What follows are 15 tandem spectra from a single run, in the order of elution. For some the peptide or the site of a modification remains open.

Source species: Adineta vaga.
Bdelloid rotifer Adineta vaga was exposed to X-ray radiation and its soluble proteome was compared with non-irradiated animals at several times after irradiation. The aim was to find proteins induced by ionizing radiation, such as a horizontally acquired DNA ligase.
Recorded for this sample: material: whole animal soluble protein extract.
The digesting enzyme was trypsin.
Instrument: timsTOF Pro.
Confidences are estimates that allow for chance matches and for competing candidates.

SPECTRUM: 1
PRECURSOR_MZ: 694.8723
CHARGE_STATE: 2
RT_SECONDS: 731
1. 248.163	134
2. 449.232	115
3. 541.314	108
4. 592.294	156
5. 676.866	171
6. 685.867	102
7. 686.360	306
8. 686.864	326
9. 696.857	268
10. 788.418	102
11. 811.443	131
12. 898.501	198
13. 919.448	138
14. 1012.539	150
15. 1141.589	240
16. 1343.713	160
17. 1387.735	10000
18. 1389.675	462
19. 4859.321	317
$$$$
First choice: TETIRPVTNETK (90%)
Modifications: none
Theoretical neutral mass: 1387.7307 Da
Precursor error: -0.5 ppm
Bond coverage: 5 of 11
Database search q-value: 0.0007
Neutral mass: 1387.730 Da
Assigned peaks: 248.163 -> y(2) | 592.294 -> y(5) | 685.867 -> parent-18^2 | 686.360 -> parent-17^2 | 686.864 -> parent-17^2+i | 788.418 -> y(7) | 898.501 -> b(8) | 1012.539 -> b(9) | 1141.589 -> b(10)

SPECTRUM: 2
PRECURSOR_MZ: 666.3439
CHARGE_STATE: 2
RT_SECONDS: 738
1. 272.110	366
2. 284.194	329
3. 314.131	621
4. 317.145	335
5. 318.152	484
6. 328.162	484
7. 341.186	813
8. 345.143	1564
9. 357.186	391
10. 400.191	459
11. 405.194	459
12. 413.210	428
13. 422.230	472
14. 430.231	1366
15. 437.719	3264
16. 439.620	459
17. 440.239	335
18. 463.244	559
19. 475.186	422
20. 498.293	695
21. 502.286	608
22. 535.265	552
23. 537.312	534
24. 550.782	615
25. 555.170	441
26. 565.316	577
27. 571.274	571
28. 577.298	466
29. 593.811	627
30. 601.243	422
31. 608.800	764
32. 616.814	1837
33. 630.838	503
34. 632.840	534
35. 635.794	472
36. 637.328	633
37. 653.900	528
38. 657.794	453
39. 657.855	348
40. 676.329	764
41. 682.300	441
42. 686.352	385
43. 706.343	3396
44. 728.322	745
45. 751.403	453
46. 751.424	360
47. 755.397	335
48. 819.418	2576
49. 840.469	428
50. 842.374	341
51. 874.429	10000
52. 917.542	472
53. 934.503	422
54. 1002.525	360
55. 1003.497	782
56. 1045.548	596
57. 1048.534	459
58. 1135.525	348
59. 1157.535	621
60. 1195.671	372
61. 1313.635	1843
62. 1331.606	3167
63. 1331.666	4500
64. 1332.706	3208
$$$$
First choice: VGQDLIEHQHR (99%)
Modifications: none
Theoretical neutral mass: 1330.6742 Da
Precursor error: -0.7 ppm
Bond coverage: 4 of 10
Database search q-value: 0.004
Neutral mass: 1330.673 Da
Assigned peaks: 422.230 -> y(3)-18 | 440.239 -> y(3) | 577.298 -> y(4) | 616.814 -> y(10)^2 | 706.343 -> y(5) | 755.397 -> b(7) | 1003.497 -> b(9)-17

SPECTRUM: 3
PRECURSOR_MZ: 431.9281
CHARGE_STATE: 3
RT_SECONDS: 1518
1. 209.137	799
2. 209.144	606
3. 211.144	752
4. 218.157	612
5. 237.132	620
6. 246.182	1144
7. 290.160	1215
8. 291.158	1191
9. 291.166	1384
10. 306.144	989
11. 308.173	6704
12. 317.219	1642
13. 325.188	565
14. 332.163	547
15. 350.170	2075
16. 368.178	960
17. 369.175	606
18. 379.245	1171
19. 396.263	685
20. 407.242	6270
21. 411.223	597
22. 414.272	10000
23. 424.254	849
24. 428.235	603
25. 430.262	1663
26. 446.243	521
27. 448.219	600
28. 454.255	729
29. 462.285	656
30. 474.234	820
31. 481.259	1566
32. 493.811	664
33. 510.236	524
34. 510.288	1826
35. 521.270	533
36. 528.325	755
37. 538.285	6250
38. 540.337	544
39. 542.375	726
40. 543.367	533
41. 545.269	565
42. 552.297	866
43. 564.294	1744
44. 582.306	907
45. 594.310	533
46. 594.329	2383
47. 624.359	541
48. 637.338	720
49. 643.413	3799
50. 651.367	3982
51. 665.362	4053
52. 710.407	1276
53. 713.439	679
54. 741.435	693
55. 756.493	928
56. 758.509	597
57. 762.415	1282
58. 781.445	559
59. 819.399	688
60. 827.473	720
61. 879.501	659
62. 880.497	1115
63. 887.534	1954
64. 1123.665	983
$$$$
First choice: GIHVMITKPAVK (99%)
Modifications: none
Theoretical neutral mass: 1292.7639 Da
Precursor error: -1.1 ppm
Bond coverage: 9 of 11
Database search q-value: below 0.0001
Neutral mass: 1292.762 Da
Assigned peaks: 246.182 -> y(2) | 290.160 -> b(3)-18 | 308.173 -> b(3) | 317.219 -> y(3) | 368.178 -> int(HVM) | 379.245 -> a(4) | 396.263 -> y(4)-18 | 407.242 -> b(4) | 414.272 -> y(4) | 481.259 -> int(IHVM) | 493.811 -> y(9)^2 | 510.288 -> a(5) | 538.285 -> b(5) | 542.375 -> y(5) | 643.413 -> y(6) | 651.367 -> b(6) | 756.493 -> y(7) | 880.497 -> b(8) | 887.534 -> y(8) | 1123.665 -> y(10)

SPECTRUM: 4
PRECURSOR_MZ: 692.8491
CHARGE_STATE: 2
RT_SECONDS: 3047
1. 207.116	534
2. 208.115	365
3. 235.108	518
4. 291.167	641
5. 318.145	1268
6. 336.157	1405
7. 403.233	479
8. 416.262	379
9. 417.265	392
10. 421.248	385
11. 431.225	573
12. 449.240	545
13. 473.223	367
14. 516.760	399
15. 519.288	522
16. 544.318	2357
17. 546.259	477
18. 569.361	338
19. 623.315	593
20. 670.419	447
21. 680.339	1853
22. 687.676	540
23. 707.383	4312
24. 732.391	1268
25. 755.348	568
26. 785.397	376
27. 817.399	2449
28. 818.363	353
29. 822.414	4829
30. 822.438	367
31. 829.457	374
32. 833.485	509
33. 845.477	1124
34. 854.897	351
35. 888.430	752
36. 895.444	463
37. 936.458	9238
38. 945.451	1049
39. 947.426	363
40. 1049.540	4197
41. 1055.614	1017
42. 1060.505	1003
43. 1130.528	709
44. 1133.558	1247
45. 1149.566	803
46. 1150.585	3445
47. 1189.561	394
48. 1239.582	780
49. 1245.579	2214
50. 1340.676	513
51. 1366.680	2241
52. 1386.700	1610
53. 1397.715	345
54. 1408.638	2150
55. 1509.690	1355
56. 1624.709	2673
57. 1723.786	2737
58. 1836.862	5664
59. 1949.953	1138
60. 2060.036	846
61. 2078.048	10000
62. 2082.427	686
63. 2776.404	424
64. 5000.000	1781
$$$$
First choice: SFTLNDYQQLR (99%)
Modifications: none
Theoretical neutral mass: 1383.6783 Da
Precursor error: +3.9 ppm
Bond coverage: 7 of 10
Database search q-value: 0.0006
Neutral mass: 1383.684 Da
Assigned peaks: 207.116 -> a(2) | 235.108 -> b(2) | 318.145 -> b(3)-18 | 336.157 -> b(3) | 416.262 -> y(3) | 421.248 -> a(4) | 431.225 -> b(4)-18 | 449.240 -> b(4) | 516.760 -> y(8)-17^2 | 544.318 -> y(4) | 546.259 -> b(5)-17 | 707.383 -> y(5) | 822.414 -> y(6) | 936.458 -> y(7) | 1049.540 -> y(8) | 1133.558 -> y(9)-17 | 1150.585 -> y(9)
Another precursor seems to contribute: KIIVDTYGGWGAHGGGAFSGK, charge 3, m/z 693.36; its peaks: 291.167 -> y(3) | 623.315 -> y(7) | 670.419 -> b(6) | 680.339 -> y(8) | 817.399 -> y(9) | 888.430 -> y(10) | 945.451 -> y(11) | 1245.579 -> y(14) | 1408.638 -> y(15) | 1509.690 -> y(16) | 1624.709 -> y(17) | 1723.786 -> y(18) | 1836.862 -> y(19) | 1949.953 -> y(20)

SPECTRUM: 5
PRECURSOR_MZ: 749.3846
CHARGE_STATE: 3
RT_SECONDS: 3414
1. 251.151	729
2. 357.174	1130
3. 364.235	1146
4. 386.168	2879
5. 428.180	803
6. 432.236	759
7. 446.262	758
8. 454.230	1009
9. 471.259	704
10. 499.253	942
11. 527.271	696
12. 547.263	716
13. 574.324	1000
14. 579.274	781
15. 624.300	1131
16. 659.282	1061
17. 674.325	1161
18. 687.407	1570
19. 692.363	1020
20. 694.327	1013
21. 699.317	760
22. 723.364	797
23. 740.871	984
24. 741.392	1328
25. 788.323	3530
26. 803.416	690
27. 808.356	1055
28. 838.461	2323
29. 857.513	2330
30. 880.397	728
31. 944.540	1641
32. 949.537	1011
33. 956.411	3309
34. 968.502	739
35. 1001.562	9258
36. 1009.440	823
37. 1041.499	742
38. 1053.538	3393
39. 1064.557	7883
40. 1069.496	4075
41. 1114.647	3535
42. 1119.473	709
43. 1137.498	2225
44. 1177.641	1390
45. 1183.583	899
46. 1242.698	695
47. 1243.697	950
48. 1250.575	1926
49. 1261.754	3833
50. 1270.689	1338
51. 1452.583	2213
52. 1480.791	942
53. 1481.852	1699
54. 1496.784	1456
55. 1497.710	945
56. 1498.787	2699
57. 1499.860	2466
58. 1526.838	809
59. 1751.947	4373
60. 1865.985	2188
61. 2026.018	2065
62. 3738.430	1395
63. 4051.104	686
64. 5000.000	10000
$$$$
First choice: DTAAHYEPALLPEPNHVMLK (90%)
Modifications: none
Theoretical neutral mass: 2245.1201 Da
Precursor error: +5.3 ppm
Bond coverage: 6 of 19
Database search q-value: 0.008
Neutral mass: 2245.132 Da
Assigned peaks: 579.274 -> int(PNHVM) | 659.282 -> b(6) | 674.325 -> int(PEPNHV) | 788.323 -> b(7) | 838.461 -> y(7) | 956.411 -> b(9) | 1041.499 -> a(10) | 1064.557 -> y(9) | 1069.496 -> b(10) | 1177.641 -> y(10)

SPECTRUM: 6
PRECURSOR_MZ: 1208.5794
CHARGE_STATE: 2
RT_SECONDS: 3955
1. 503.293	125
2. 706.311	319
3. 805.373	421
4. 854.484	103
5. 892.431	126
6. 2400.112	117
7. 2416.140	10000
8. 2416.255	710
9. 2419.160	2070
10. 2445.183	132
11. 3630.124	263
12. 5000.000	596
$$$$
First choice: VC(cam)MIAMVSPGNSDAEHTLNTLR (60%)
Neutral mass: 2415.144 Da
Assigned peaks: 503.293 -> y(4) | 706.311 -> b(6) | 805.373 -> b(7) | 854.484 -> y(7) | 2416.140 -> parent

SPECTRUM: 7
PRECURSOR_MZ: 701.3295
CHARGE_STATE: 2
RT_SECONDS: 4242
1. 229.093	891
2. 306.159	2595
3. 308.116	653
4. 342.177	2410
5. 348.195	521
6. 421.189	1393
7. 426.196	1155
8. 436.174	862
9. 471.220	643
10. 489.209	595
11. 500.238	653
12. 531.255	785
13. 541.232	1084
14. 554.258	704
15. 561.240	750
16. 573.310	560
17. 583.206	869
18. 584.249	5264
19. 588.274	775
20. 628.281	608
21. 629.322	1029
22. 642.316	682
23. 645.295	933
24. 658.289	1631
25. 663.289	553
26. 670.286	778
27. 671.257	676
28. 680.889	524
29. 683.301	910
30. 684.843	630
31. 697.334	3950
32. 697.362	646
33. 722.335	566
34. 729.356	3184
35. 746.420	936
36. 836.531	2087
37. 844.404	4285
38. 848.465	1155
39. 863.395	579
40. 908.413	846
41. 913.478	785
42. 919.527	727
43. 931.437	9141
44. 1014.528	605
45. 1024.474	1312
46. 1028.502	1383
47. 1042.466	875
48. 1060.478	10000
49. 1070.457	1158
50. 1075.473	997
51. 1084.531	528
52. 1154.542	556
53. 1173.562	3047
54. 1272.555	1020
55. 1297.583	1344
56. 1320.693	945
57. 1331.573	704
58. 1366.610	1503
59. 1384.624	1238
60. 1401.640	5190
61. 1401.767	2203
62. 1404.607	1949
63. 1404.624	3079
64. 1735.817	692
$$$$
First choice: NNLESFIYDMR (99%)
Modifications: none
Theoretical neutral mass: 1400.6395 Da
Precursor error: +3.6 ppm
Bond coverage: 8 of 10
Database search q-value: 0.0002
Neutral mass: 1400.644 Da
Assigned peaks: 229.093 -> b(2) | 306.159 -> y(2) | 342.177 -> b(3) | 348.195 -> int(SFI) | 421.189 -> y(3) | 471.220 -> b(4) | 584.249 -> y(4) | 697.334 -> y(5) | 844.404 -> y(6) | 931.437 -> y(7) | 1042.466 -> y(8)-18 | 1060.478 -> y(8) | 1173.562 -> y(9) | 1401.640 -> parent

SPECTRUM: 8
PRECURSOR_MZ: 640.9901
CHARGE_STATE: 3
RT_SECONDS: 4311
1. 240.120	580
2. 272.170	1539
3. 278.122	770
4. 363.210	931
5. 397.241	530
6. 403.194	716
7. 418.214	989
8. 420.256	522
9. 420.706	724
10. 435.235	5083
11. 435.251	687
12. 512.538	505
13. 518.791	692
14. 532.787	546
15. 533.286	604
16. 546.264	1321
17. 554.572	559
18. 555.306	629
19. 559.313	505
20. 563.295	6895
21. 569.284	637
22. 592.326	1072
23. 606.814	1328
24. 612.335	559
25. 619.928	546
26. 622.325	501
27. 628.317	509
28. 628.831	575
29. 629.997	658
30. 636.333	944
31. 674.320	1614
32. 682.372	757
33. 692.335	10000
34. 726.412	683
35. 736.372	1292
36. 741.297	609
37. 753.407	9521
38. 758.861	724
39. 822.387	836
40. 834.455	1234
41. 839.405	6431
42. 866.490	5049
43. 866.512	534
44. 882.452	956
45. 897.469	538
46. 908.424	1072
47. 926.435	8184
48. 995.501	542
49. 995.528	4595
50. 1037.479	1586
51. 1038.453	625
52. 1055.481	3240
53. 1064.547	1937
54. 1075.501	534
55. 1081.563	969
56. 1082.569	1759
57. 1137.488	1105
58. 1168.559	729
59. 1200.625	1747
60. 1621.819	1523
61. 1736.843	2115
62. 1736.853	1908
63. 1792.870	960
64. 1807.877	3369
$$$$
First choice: LANFHGIIESFEQYPR (99%)
Modifications: none
Theoretical neutral mass: 1919.9530 Da
Precursor error: -2.4 ppm
Bond coverage: 10 of 15
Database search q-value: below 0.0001
Neutral mass: 1919.948 Da
Assigned peaks: 272.170 -> y(2) | 418.214 -> y(3)-17 | 435.235 -> y(3) | 532.787 -> b(10)-18^2 | 533.286 -> b(10)-18^2+i | 546.264 -> y(4)-17 | 563.295 -> y(4) | 606.814 -> b(11)-17^2 | 674.320 -> y(5)-18 | 692.335 -> y(5) | 736.372 -> b(7)-17 | 753.407 -> b(7) | 822.387 -> y(6)-17 | 839.405 -> y(6) | 866.490 -> b(8) | 908.424 -> y(7)-18 | 926.435 -> y(7) | 995.528 -> b(9) | 1037.479 -> y(8)-18 | 1038.453 -> y(8)-17 | 1055.481 -> y(8) | 1064.547 -> b(10)-18 | 1082.569 -> b(10) | 1168.559 -> y(9) | 1736.843 -> y(14) | 1807.877 -> y(15)

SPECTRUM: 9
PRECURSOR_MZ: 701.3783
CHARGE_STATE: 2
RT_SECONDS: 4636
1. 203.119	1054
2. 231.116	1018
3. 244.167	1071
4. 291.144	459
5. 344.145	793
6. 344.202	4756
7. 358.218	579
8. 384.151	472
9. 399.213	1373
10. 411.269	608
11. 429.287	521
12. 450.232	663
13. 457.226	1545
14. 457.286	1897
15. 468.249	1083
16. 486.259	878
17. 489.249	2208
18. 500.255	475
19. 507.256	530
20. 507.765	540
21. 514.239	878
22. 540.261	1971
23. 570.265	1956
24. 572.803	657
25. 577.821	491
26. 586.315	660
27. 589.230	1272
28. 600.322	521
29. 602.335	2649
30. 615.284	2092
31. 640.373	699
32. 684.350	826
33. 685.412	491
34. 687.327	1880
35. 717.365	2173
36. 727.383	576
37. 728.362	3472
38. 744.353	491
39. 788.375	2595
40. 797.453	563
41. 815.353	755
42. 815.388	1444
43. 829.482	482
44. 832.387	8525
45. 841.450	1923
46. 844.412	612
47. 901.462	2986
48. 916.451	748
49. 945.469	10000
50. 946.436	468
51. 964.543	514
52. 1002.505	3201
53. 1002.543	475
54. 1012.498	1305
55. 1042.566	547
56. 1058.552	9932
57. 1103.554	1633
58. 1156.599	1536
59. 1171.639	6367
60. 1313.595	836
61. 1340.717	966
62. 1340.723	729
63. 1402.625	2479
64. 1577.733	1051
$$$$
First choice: MVILIDDLNMPK (99%)
Modifications: none
Theoretical neutral mass: 1400.7407 Da
Precursor error: +0.9 ppm
Bond coverage: 8 of 11
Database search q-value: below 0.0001
Neutral mass: 1400.742 Da
Assigned peaks: 203.119 -> a(2) | 231.116 -> b(2) | 244.167 -> y(2) | 344.145 -> int(IDD) | 344.202 -> b(3) | 429.287 -> a(4) | 457.226 -> int(LIDD) | 457.286 -> b(4) | 489.249 -> y(4) | 577.821 -> y(10)-17^2 | 586.315 -> y(10)^2 | 602.335 -> y(5) | 717.365 -> y(6) | 815.353 -> y(7)-17 | 832.387 -> y(7) | 945.469 -> y(8) | 1058.552 -> y(9) | 1171.639 -> y(10)

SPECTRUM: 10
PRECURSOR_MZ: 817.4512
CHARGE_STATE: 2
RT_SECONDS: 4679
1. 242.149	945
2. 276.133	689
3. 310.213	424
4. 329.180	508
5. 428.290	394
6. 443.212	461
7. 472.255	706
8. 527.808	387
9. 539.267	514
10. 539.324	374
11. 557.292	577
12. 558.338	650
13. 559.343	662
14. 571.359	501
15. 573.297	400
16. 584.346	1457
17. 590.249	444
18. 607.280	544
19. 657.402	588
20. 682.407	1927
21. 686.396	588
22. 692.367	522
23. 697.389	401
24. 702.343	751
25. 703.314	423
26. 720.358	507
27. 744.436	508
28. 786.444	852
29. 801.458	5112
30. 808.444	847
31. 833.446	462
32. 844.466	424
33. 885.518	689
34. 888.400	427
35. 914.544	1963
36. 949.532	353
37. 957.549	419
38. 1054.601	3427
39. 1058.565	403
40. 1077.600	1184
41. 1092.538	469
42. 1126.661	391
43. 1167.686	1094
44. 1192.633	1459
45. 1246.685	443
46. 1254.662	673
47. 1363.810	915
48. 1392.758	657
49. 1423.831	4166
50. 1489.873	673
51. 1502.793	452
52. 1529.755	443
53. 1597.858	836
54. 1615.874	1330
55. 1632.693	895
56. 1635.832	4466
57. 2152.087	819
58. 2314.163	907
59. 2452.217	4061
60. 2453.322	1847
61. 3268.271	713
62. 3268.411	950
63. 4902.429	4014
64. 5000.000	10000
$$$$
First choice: LQSLDYLGSVAAQLR (99%)
Modifications: none
Theoretical neutral mass: 1632.8835 Da
Precursor error: +2.6 ppm
Bond coverage: 9 of 14
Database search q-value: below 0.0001
Neutral mass: 1632.888 Da
Assigned peaks: 242.149 -> b(2) | 329.180 -> b(3) | 557.292 -> b(5) | 558.338 -> y(5) | 657.402 -> y(6) | 702.343 -> b(6)-18 | 720.358 -> b(6) | 744.436 -> y(7) | 801.458 -> y(8) | 808.444 -> parent-18^2 | 833.446 -> b(7) | 914.544 -> y(9) | 1058.565 -> b(10)-18 | 1077.600 -> y(10) | 1192.633 -> y(11) | 1392.758 -> y(13) | 1502.793 -> y(14)-18

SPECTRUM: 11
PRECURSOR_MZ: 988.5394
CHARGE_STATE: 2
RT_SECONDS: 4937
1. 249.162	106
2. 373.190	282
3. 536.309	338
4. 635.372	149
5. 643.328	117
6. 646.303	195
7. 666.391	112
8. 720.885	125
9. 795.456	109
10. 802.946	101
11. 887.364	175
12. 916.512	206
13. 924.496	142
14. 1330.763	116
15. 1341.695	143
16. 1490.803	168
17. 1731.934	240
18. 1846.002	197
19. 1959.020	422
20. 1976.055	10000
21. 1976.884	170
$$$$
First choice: MLQIC(cam)PEKDIIVEFIK (90%)
Modifications: carbamidomethylation on C5
Theoretical neutral mass: 1975.0522 Da
Precursor error: +6.1 ppm
Bond coverage: 6 of 15
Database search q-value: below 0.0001
Neutral mass: 1975.064 Da
Assigned peaks: 373.190 -> b(3) | 536.309 -> y(4) | 635.372 -> y(5) | 646.303 -> b(5) | 720.885 -> b(12)^2 | 1330.763 -> y(11) | 1341.695 -> b(11) | 1490.803 -> y(12) | 1731.934 -> y(14) | 1976.055 -> parent

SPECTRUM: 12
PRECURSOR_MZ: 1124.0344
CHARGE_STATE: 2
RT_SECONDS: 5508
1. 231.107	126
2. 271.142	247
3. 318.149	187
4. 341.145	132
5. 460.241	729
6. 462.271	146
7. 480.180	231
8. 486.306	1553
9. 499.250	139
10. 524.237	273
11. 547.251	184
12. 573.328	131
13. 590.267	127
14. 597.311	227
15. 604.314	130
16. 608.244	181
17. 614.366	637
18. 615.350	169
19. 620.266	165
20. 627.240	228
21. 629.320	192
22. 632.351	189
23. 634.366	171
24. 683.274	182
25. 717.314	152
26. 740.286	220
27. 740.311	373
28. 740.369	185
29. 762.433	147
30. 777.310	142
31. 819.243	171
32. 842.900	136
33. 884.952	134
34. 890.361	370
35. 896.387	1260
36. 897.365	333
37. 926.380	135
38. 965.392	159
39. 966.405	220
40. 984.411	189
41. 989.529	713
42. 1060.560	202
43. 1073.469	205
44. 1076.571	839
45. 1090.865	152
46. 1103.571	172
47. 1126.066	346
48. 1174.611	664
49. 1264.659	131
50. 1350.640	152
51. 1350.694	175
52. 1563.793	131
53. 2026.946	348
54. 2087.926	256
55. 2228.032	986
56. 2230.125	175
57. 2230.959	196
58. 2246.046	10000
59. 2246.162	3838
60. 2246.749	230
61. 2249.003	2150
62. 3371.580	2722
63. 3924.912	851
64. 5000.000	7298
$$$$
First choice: SSTTFTDWFNAPFATLPSEK (90%)
Modifications: none
Theoretical neutral mass: 2246.0532 Da
Precursor error: +0.5 ppm
Bond coverage: 8 of 19
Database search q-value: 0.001
Neutral mass: 2246.054 Da
Assigned peaks: 460.241 -> y(4) | 524.237 -> b(5) | 573.328 -> y(5) | 740.311 -> b(7) | 926.380 -> b(8) | 989.529 -> y(9) | 1060.560 -> y(10) | 1073.469 -> b(9) | 1174.611 -> y(11)

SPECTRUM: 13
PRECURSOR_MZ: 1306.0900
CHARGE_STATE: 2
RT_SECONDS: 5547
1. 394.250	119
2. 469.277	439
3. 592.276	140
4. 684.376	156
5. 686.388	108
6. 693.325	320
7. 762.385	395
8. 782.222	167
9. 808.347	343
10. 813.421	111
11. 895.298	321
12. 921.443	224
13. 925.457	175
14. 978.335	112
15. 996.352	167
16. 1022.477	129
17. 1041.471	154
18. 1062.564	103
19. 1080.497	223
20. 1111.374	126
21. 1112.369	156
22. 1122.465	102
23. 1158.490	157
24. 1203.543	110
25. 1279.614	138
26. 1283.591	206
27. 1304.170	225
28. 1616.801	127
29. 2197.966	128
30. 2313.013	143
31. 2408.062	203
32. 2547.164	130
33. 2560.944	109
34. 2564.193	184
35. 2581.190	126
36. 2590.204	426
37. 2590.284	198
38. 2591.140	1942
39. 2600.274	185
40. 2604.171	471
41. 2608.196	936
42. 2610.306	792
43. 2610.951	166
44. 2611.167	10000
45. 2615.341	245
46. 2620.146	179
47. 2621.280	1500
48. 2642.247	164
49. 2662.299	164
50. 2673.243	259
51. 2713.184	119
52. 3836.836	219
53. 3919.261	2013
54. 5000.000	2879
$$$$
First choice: LALAFDMYDYNNTGTIDTNEMAK (90%)
Modifications: none
Theoretical neutral mass: 2610.1618 Da
Precursor error: +1.4 ppm
Bond coverage: 8 of 22
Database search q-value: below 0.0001
Neutral mass: 2610.165 Da
Assigned peaks: 592.276 -> y(5) | 693.325 -> y(6) | 762.385 -> b(7) | 808.347 -> y(7) | 921.443 -> y(8) | 925.457 -> b(8) | 1022.477 -> y(9) | 1203.543 -> b(10) | 2611.167 -> parent

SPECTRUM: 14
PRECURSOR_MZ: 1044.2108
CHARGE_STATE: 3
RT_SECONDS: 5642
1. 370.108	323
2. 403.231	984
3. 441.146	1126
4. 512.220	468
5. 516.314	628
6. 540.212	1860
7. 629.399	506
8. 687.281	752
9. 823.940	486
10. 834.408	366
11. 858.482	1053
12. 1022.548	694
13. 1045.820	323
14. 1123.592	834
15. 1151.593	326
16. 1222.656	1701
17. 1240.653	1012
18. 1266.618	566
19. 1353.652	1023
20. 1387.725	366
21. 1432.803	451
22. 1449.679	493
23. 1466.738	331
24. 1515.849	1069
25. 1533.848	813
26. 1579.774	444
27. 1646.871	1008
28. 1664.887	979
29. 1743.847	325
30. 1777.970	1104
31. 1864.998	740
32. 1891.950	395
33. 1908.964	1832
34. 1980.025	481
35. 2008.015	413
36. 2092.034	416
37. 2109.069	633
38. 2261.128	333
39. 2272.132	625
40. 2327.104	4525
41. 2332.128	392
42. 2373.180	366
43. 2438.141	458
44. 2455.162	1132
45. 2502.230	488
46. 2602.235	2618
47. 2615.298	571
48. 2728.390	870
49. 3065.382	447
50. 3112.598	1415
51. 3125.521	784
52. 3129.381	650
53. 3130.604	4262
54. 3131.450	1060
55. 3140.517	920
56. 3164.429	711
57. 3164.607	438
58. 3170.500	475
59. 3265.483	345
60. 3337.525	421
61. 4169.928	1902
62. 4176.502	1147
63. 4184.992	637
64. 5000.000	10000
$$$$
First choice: VSLPHQNIGYIPLTMISDEYTELIQQK (99%)
Modifications: none
Theoretical neutral mass: 3129.6056 Da
Precursor error: +1.6 ppm
Bond coverage: 13 of 26
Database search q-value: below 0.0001
Neutral mass: 3129.611 Da
Assigned peaks: 403.231 -> y(3) | 516.314 -> y(4) | 629.399 -> y(5) | 823.940 -> b(15)-18^2 | 1022.548 -> y(8) | 1151.593 -> y(9) | 1222.656 -> b(11) | 1266.618 -> y(10) | 1353.652 -> y(11) | 1432.803 -> b(13) | 1466.738 -> y(12) | 1533.848 -> b(14) | 1579.774 -> y(13)-18 | 1646.871 -> b(15)-18 | 1664.887 -> b(15) | 1777.970 -> b(16) | 1864.998 -> b(17) | 1891.950 -> y(16)-17 | 1908.964 -> y(16) | 1980.025 -> b(18) | 2092.034 -> b(19)-17 | 2109.069 -> b(19) | 2272.132 -> b(20) | 2373.180 -> b(21) | 2502.230 -> b(22) | 2615.298 -> b(23) | 2728.390 -> b(24) | 3130.604 -> parent

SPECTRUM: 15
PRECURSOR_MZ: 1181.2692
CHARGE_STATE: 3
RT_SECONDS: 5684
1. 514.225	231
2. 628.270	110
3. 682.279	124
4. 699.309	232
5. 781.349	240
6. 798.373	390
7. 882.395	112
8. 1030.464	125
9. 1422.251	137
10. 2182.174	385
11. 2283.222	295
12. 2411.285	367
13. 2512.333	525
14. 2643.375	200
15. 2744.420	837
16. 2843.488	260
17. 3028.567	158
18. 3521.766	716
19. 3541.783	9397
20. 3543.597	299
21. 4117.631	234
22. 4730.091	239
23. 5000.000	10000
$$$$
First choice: NNADVNAVTMTGATPLYTATEEGHLEVVELLIR (90%)
Modifications: none
Theoretical neutral mass: 3540.7770 Da
Precursor error: +2.5 ppm
Bond coverage: 9 of 32
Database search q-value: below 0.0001
Neutral mass: 3540.786 Da
Assigned peaks: 514.225 -> b(5) | 628.270 -> b(6) | 682.279 -> b(7)-17 | 699.309 -> b(7) | 781.349 -> b(8)-17 | 798.373 -> b(8) | 882.395 -> b(9)-17 | 1030.464 -> b(10) | 1422.251 -> y(26)^2 | 2182.174 -> y(19) | 2283.222 -> y(20) | 2411.285 -> y(22) | 2512.333 -> y(23) | 2643.375 -> y(24) | 2744.420 -> y(25) | 2843.488 -> y(26) | 3028.567 -> y(28) | 3541.783 -> parent